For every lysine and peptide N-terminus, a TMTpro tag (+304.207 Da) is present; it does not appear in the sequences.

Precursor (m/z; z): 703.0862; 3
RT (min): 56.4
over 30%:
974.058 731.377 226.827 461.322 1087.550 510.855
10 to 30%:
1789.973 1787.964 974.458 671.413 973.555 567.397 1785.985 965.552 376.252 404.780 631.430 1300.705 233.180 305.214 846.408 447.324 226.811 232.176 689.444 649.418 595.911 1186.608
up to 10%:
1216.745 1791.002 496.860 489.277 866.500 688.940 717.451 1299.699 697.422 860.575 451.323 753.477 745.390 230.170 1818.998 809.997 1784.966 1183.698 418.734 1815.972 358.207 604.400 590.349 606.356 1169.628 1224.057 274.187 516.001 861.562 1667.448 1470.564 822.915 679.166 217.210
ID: AKLVIGADGANSQVR 0.99
Modifications: only the fixed ones | Monoisotopic mass: 2106.2406 Da | Error: -1.8 ppm | Intensity explained: 41% | Bonds covered: 11 of 14 | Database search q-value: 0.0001 | Measured neutral mass: 2106.237 Da
Ion assignments: 274.187 y2, 489.277 y4, 731.377 y7, 846.408 y8, 974.458 y10, 1087.550 y11, 1186.608 y12, 1299.699 y13, 866.500 y14^2, 376.252 b1, 404.780 b2^2, 461.322 b3^2, 510.855 b4^2, 567.397 b5^2, 595.911 b6^2, 631.430 b7^2, 688.940 b8^2, 717.451 b9^2, 809.997 b11^2, 305.214 whole tag, 689.444 b8^2+i

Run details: Proteolysis: trypsin. The instrument used was Orbitrap Fusion Lumos.